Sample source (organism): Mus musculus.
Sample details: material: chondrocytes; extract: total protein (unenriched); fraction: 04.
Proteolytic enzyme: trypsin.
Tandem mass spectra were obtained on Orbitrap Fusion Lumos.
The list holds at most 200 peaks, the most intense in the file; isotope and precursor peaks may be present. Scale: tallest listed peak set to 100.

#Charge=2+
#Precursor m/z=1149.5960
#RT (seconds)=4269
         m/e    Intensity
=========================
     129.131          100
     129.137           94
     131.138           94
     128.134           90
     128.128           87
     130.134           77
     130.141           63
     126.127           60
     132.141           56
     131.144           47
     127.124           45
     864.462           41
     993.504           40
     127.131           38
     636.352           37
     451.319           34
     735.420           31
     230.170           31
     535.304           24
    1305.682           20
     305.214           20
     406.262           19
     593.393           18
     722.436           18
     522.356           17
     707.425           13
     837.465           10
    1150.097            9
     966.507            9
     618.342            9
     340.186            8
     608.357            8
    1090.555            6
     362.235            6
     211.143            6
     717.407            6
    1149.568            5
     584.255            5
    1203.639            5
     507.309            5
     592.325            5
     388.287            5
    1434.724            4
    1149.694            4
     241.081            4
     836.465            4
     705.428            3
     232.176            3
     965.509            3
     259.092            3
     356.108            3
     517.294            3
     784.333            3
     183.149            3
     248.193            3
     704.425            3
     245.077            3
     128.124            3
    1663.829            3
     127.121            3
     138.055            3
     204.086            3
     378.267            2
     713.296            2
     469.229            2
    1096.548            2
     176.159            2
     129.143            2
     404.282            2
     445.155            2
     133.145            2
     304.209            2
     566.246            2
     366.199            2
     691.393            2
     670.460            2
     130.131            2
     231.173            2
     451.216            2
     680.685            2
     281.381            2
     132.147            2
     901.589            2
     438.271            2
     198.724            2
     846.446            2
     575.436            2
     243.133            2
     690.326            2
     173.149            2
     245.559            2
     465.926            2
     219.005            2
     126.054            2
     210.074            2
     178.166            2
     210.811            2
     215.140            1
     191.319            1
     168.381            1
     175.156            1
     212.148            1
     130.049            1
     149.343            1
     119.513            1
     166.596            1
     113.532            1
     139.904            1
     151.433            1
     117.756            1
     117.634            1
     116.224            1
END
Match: [TMTpro]-TETVEEPLEEDEAAK[TMTpro]
Confidence: confident
Monoisotopic mass: 2297.1771 Da
Mass error: +0.1 ppm
Backbone bonds with an ion: 14 of 14
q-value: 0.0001
Protein match: Endoplasmin (Hsp90b1, P08113)
Protein positions: 286-300
Taxon: Mus musculus
Neutral mass: 2297.177 Da
Assignments: reporter ion = 126.127, reporter ion = 127.121, reporter ion = 127.124, reporter ion = 127.131, reporter ion = 128.124, reporter ion = 128.128, reporter ion = 128.134, reporter ion = 129.131, reporter ion = 129.137, reporter ion = 129.143, reporter ion = 130.131, reporter ion = 130.134, reporter ion = 130.141, reporter ion = 131.138, reporter ion = 131.144, reporter ion = 132.141, reporter ion = 132.147, reporter ion = 133.145, int PL-CO = 183.149, int PL = 211.143, int PL 13C = 212.148, int LE-CO = 215.140, int EE-H2O = 241.081, int LE = 243.133, int ED = 245.077, int EE = 259.092, cleaved tag = 305.214, int EPL = 340.186, a1 = 378.267, b1 = 406.262, int EDEA = 445.155, y1 = 451.319, int EEPL = 469.229, a2 = 507.309, b2-H2O = 517.294, y2 = 522.356, b2 = 535.304, int PLEED = 584.255, y3 = 593.393, a3 = 608.357, b3-H2O = 618.342, b3 = 636.352, y4-H2O = 704.425, a4 = 707.425, int PLEEDE = 713.296, b4-H2O = 717.407, y4 = 722.436, b4 = 735.420, a5 = 836.465, y5 = 837.465, b5-H2O = 846.446, b5 = 864.462, a6 = 965.509, y6 = 966.507, b6 = 993.504, b7 = 1090.555, b8 = 1203.639, y9 = 1305.682, y10 = 1434.724